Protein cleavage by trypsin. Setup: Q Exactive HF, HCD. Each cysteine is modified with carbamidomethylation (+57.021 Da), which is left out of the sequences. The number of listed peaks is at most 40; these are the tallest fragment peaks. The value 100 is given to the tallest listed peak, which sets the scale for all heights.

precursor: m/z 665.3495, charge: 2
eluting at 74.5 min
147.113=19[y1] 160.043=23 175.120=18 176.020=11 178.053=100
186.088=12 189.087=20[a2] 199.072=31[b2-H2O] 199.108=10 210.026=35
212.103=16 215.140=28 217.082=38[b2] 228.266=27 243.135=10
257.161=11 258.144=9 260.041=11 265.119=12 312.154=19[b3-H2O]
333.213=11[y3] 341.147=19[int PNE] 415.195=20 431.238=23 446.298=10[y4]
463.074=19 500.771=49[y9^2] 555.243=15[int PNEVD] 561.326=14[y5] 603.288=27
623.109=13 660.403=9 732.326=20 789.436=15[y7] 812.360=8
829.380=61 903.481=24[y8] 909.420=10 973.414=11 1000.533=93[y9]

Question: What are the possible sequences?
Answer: DTLPNEVDLSVK 0.99